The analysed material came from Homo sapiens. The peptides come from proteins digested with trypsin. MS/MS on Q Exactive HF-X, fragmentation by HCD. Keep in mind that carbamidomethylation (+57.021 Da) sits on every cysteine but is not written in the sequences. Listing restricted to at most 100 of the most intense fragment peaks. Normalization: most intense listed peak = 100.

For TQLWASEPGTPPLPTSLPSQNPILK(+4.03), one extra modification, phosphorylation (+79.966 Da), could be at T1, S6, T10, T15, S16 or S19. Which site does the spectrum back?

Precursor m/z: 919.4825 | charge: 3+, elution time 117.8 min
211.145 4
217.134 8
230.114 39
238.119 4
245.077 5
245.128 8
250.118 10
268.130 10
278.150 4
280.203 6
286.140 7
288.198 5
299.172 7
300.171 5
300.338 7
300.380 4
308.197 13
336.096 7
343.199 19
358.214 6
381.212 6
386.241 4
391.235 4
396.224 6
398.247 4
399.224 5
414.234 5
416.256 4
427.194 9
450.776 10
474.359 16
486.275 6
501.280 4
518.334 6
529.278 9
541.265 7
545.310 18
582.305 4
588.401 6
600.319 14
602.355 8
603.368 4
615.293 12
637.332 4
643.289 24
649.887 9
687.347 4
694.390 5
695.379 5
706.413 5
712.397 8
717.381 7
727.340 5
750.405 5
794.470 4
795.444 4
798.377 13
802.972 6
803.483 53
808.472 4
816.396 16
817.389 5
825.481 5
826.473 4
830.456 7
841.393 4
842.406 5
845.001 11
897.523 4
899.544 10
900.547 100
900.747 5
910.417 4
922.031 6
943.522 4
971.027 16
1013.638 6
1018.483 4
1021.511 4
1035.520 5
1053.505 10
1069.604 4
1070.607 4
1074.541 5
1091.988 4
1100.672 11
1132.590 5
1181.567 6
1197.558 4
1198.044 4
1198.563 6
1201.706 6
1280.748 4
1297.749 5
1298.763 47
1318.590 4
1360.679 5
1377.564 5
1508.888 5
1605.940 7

It sits on T10: TQLWASEPGT(+79.97)PPLPTSLPSQNPILK(+4.03). The site that agrees with b6 at 687.347, b7 at 816.396 and y18(2+) at 971.027 is T10 and not S6. The ion evidence from y12(2+) at 649.887, y12 at 1298.763 and y15 at 1605.940 matches a modified T10 and not a modification on T15. A modification at T10 accounts for y12(2+) at 649.887, y10 at 1100.672 and y12 at 1298.763, whereas one at S16 does not.

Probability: 0.99
Identified fragments:
mz,ion
211.145,int(PL)
230.114,b2
268.130,int(PTS-H2O)
286.140,int(PTS)
300.171,int(LW)
308.197,int(PPL)
336.096,int(PGT(+79.97))
343.199,b3
399.224,int(LPTS)
427.194,int(PSQN)
450.776,y8(2+)
474.359,y4
501.280,a4
529.278,b4
582.305,b5-H2O
588.401,y5
600.319,b5
637.332,int(PSQNPI)
643.289,int(PGT(+79.97)PPL)
649.887,y12(2+)
687.347,b6
706.413,y13(2+)
794.470,y15-H2O(2+)
798.377,b7-H2O
803.483,y7
816.396,b7
845.001,y16-H3PO4(2+)
900.547,y8
922.031,y18-H3PO4(2+)
971.027,y18(2+)
1013.638,y9
1053.505,b10-H3PO4
1100.672,y10
1201.706,y11
1280.748,y12-H2O
1298.763,y12
1360.679,b13-H3PO4
1508.888,y14
1605.940,y15